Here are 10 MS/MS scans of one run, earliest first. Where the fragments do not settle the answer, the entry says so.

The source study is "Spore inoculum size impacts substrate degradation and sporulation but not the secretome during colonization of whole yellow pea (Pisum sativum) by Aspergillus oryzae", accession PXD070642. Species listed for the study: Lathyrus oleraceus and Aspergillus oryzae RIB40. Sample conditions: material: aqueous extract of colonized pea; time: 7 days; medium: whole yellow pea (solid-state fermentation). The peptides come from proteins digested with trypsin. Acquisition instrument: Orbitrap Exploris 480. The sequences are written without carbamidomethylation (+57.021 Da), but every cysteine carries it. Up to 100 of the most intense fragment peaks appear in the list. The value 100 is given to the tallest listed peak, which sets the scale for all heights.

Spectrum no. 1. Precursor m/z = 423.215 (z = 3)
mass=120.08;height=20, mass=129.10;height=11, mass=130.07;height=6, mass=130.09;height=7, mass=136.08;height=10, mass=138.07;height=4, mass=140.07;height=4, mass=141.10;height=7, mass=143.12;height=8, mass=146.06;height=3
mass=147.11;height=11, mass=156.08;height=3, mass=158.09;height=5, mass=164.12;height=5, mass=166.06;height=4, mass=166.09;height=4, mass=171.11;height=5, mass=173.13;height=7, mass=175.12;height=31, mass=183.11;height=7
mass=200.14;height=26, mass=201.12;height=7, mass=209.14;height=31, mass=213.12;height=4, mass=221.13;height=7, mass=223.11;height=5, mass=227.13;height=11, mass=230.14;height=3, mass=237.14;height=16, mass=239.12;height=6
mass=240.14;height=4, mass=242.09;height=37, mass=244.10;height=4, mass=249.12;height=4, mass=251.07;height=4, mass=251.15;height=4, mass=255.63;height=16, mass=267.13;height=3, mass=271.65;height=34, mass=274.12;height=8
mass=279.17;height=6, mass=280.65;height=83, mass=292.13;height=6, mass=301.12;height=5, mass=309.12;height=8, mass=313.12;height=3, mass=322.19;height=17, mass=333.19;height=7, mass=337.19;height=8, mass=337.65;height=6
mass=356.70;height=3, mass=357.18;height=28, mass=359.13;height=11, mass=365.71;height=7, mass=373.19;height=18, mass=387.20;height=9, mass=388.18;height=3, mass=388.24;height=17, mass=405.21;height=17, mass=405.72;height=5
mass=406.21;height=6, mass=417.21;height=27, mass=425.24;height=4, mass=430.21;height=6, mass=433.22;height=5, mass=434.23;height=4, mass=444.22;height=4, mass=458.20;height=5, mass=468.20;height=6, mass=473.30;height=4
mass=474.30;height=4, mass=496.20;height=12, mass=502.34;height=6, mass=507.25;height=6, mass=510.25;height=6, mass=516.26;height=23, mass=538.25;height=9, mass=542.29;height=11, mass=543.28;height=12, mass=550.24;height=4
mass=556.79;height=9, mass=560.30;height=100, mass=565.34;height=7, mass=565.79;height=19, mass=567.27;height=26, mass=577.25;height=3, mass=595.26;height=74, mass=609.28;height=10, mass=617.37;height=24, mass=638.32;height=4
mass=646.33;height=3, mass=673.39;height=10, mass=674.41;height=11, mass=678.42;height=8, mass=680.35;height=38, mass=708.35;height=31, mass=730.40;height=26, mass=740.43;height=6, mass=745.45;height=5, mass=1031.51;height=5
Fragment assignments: 175.12 y1 +R | 322.19 y2 +F | 560.30 y4 +HT | 280.65 y4++ | 337.19 y5++ +I | 730.40 y6 +G | 365.71 y6++ | 1031.51 y9 +D[-18.0106]GF | 516.26 y9++ | 565.79 y10++ +V | 237.14 b2 +HV | 538.25 b5 +D[-18.0106]GF | 595.26 b6 +G | 708.35 b7 +I | 158.09 y1-NH3 | 406.21 y3-NH3 | 542.29 y4-H2O | 271.65 y4-H2O++ | 356.70 y6-H2O++ | 507.25 y9-H2O++ | 556.79 y10-H2O++ | 577.25 b6-H2O | 209.14 a2 | 510.25 a5 | 567.27 a6 | 680.35 a7 | 417.21 precursor-H2O+++ | 143.12 internal GI-CO | 171.11 internal GI | 221.13 internal TF-CO | 239.12 internal HT | 249.12 internal TF | 251.15 internal IH | 120.08 imm. F
Call: HVD[-18.0106]GFGIHTFR
Confidence: fairly high, 85%
Lower-ranked matches: none
PTMs: dehydration on D3 | Formula: C59H82N18O14 | Share of listed intensity explained: 57% | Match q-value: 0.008 | Protein: Catalase B (catB, Q877A8) | Stretches of unproven order: D3-F5, H8-T9

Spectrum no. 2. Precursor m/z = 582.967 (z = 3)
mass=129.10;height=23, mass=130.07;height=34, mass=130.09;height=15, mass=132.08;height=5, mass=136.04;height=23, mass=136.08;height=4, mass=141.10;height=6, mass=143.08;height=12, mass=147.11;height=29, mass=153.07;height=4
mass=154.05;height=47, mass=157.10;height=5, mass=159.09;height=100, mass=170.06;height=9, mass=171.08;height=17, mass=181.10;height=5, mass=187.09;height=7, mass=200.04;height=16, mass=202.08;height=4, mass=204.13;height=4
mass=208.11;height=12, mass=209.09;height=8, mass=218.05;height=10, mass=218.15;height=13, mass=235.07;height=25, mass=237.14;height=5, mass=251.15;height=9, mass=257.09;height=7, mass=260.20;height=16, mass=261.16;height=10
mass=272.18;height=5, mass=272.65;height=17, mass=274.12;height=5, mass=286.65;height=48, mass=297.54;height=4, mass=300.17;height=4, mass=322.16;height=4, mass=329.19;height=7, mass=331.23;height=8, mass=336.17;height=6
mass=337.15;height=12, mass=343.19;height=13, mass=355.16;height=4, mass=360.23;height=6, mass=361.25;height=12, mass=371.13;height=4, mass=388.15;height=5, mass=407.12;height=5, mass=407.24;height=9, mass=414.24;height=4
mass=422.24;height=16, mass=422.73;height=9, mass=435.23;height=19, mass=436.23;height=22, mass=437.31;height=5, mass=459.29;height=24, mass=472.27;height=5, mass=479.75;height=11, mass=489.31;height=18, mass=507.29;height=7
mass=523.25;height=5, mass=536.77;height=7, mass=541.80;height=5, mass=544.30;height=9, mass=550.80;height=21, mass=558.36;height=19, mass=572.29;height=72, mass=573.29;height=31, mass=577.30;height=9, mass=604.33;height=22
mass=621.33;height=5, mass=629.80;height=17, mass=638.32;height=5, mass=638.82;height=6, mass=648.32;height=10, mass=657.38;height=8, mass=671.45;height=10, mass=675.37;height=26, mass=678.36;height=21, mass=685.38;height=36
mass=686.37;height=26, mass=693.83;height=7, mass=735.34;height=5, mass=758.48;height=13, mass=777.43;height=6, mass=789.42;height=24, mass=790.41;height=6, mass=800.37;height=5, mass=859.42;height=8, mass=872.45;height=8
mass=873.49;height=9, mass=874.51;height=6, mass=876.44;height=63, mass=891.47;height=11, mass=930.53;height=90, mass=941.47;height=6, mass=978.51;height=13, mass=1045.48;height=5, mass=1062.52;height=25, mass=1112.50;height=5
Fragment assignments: none
Call: no confident match

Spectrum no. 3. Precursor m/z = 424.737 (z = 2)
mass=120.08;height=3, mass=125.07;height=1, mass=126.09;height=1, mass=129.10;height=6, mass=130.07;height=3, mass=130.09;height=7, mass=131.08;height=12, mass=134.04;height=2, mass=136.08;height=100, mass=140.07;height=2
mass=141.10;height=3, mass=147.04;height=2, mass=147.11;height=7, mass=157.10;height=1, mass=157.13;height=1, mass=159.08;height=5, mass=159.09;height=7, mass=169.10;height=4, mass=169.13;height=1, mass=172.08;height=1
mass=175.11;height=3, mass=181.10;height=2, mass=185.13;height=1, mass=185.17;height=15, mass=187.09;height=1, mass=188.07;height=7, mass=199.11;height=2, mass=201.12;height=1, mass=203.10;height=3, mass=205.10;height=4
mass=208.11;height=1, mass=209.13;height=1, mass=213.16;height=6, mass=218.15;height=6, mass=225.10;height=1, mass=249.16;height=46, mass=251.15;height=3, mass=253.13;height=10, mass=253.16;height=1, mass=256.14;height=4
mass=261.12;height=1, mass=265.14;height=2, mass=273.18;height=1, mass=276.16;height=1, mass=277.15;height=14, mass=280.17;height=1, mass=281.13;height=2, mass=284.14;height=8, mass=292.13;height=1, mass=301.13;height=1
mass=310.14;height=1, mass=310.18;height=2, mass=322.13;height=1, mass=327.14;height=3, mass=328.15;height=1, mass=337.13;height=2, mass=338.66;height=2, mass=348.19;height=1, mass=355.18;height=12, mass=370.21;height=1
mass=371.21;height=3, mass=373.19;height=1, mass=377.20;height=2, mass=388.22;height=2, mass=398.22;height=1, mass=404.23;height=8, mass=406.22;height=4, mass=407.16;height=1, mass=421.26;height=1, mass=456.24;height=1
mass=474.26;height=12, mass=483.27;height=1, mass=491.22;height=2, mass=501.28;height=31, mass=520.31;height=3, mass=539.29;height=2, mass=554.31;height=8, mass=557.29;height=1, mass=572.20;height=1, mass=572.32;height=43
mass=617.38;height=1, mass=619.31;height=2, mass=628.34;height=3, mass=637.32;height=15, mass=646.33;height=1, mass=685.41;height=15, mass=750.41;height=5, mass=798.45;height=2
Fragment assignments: 147.11 y1 +K | 218.15 y2 +A | 404.23 y3 +W | 501.28 y4 +P | 251.15 y4++ | 572.32 y5 +A | 685.41 y6 +L | 277.15 b2 +YL | 348.19 b3 +A | 129.10 y1-H2O | 130.09 y1-NH3 | 201.12 y2-NH3 | 483.27 y4-H2O | 249.16 a2 | 141.10 internal AP-CO | 169.10 internal AP | 256.14 internal PW-CO | 284.14 internal PW | 355.18 internal APW | 136.08 imm. Y | 159.09 imm. W
Call: YLAPWAK
Confidence: high, 99%
Lower-ranked matches: none
PTMs: none | Formula: C43H61N9O9 | Share of listed intensity explained: 63% | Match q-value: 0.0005 | Protein: tripeptidyl-peptidase II (AO090011000235, Q2U0Z5) | Stretches of unproven order: none

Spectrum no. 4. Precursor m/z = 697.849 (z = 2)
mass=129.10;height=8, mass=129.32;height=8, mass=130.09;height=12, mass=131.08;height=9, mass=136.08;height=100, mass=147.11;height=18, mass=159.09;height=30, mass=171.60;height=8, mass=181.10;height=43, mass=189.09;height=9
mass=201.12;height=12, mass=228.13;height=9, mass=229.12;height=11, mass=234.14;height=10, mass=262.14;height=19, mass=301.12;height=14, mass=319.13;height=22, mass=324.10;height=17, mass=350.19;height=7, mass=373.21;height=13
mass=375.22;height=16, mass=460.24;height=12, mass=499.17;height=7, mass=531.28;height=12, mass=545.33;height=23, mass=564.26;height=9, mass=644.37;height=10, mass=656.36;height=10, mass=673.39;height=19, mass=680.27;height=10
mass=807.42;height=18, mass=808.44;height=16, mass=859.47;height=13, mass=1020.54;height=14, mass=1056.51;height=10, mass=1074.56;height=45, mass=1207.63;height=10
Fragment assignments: 147.11 y1 +K | 373.21 y3 +PE | 460.24 y4 +S | 531.28 y5 +A | 644.37 y6 +I | 807.42 y7 +Y | 1020.54 y9 +NV | 189.09 b2 +TS | 129.10 y1-H2O | 130.09 y1-NH3 | 136.08 imm. Y | 159.09 imm. W
Call: TSWNVYIASPEK
Confidence: high, 99%
Lower-ranked matches: none
PTMs: none | Formula: C64H95N15O20 | Share of listed intensity explained: 40% | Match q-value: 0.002 | Protein: Dipeptidyl-peptidase 5 (AO090011000795-A, Q9Y8E3) | Stretches of unproven order: T1-S2, N4-V5, P10-E11

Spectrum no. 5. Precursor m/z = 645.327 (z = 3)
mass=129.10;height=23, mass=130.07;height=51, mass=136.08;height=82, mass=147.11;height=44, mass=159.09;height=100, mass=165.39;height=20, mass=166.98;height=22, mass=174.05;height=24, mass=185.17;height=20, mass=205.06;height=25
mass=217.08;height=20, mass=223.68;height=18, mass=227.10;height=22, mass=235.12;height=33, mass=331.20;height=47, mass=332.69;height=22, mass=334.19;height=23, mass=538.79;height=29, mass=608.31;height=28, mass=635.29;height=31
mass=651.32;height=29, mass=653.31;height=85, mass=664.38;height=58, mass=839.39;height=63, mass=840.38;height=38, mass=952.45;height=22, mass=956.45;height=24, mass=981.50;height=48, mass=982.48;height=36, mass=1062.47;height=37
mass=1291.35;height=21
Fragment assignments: 147.11 y1 +K | 331.20 y3 +PS | 664.38 y6 +PHV | 332.69 y6++ | 981.50 y9 +SET | 653.31 b5 | 839.39 b6 +W | 129.10 y1-H2O | 538.79 y10-H2O++ | 217.08 internal SE | 235.12 internal PH | 334.19 internal PHV | 159.09 imm. W
Call: HWETVWLSETPHVPSK as its M+1 isotope
Confidence: fairly high, 90%
Lower-ranked matches: none
PTMs: none | Formula: C90H129N23O25 | Share of listed intensity explained: 52% | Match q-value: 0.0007 | Protein: DNA, SC102 (AO090102000137, Q2UB27) | Stretches of unproven order: H1-V5, S8-T10, P11-V13, P14-S15

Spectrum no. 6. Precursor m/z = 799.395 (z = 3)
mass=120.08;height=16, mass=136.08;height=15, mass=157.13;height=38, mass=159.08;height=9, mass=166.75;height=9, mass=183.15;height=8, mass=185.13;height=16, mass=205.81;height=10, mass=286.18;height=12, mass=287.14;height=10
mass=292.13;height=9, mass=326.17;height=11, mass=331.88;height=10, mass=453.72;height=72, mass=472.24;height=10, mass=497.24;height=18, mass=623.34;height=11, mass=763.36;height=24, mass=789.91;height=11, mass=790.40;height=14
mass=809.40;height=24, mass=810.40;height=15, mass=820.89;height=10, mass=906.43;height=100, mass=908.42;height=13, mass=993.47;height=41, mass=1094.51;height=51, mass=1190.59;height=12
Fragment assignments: 906.43 y9 | 453.72 y9++ | 993.47 y10 +S | 497.24 y10++ | 1094.51 y11 +T | 185.13 b2 +AI | 286.18 b3 +T | 472.24 b5 +GE | 763.36 b7 +YQ | 1190.59 y12-NH3 | 157.13 a2 | 159.08 internal TG | 292.13 internal YQ | 326.17 internal PID | 136.08 imm. Y
Call: AITGEYQPIDTLTSPGCSTSGIK
Confidence: fairly high, 90%
Lower-ranked matches: none
PTMs: only the fixed ones | Formula: C102H166N26O38S | Share of listed intensity explained: 73% | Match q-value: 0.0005 | Protein: Ribonuclease T2 (rntB, P10281) | Stretches of unproven order: A1-I2, G4-E5, Y6-Q7, P8-L12, P15-K23

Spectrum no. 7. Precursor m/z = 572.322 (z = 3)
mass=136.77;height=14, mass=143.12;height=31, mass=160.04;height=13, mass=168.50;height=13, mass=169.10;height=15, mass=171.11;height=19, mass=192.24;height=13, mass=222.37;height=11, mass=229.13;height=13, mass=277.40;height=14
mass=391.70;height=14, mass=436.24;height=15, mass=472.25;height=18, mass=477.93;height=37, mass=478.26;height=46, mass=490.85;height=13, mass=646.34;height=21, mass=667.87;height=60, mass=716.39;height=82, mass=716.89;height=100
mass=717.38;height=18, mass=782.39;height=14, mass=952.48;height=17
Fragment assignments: 782.39 y7 | 391.70 y7++ | 952.48 y9 +GL | 667.87 y13++ | 716.39 y14++ +P | 477.93 y14+++ | 171.11 b2 +GI | 229.13 y4-NH3++ | 143.12 a2 | 169.10 internal PA | 478.26 y14+++ M+1 | 716.89 y14++ M+1
Call: GIIPPAITGLHNGDALR
Confidence: fairly high, 85%
Lower-ranked matches: none
PTMs: none | Formula: C76H127N23O22 | Share of listed intensity explained: 73% | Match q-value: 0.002 | Protein: DNA, SC005 (AO090005001484, Q2UPW2) | Stretches of unproven order: G1-I2, P5-T8, G9-L10, H11-R17

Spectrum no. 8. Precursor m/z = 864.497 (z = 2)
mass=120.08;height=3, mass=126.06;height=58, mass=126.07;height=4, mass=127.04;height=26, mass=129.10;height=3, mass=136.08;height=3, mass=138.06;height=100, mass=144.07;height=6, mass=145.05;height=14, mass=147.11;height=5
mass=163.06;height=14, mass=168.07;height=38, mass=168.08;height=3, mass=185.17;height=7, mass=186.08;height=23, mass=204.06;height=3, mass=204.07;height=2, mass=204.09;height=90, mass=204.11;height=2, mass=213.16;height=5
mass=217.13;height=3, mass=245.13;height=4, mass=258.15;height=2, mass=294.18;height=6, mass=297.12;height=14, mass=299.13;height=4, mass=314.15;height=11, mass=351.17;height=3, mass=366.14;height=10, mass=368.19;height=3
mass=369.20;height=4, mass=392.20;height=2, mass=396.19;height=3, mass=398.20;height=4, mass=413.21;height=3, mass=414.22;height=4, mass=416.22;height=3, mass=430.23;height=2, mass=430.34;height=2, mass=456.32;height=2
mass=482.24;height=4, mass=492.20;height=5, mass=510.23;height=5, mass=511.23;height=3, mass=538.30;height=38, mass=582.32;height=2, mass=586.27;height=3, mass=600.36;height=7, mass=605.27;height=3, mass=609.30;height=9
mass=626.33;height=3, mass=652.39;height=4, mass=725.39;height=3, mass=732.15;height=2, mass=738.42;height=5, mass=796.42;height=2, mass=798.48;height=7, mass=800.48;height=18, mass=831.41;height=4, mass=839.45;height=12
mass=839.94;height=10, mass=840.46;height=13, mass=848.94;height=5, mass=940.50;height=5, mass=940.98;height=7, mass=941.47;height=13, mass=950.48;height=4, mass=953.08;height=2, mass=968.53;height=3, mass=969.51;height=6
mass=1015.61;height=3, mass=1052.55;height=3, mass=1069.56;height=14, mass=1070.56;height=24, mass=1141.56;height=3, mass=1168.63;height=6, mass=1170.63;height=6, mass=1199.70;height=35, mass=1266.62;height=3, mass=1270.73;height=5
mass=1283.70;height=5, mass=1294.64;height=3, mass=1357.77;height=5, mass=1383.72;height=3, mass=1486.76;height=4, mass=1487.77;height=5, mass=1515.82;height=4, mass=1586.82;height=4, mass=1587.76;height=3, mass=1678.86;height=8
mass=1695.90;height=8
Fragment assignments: 147.11 y1 +K | 1015.61 y10 | 1199.70 y12 +PS | 600.36 y12++ | 1270.73 y13 +A | 1357.77 y14 +S | 1515.82 y16 +GT | 213.16 b2 +VI | 129.10 y1-H2O | 185.17 a2
Call: VIGTSAPSSGTVALNILK
Confidence: low, 50%
Lower-ranked matches: none

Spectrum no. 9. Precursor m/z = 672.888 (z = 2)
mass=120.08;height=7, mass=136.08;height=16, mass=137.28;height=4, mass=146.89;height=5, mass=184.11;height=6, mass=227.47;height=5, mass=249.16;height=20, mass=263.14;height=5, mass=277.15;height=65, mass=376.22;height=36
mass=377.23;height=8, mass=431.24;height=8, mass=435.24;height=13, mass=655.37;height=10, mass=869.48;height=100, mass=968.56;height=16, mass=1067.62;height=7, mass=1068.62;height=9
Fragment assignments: 431.24 y4 | 869.48 y8 | 435.24 y8++ | 968.56 y9 +V | 1067.62 y10 +V | 277.15 b2 +YL | 376.22 b3 +V | 249.16 a2 | 136.08 imm. Y | 1068.62 y10 M+1
Call: YLVVPVLEAGQR as its M+1 isotope
Confidence: fairly high, 85%
Lower-ranked matches: none
PTMs: none | Formula: C62H102N16O17 | Share of listed intensity explained: 85% | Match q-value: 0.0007 | Protein: DNA, SC005 (AO090005000767, Q2URM5) | Stretches of unproven order: Y1-L2, P5-E8, A9-R12

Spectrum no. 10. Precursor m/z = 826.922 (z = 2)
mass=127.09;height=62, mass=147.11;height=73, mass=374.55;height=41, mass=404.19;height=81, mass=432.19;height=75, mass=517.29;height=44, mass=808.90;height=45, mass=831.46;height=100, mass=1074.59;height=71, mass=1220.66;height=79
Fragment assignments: 147.11 y1 +K | 517.29 y4 +EQI | 831.46 y7 +SNI | 1220.66 y10 +FEI | 432.19 b5 | 127.09 a2 | 404.19 a5
Call: GPGGYFEISNIEQIK as its M+1 isotope
Confidence: fairly high, 85%
Lower-ranked matches: none
PTMs: none | Formula: C75H114N18O24 | Share of listed intensity explained: 77% | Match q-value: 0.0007 | Protein: Methylthioribulose-1-phosphate dehydratase (mde1, Q2UUH5) | Stretches of unproven order: G1-Y5, F6-I8, S9-I11, E12-I14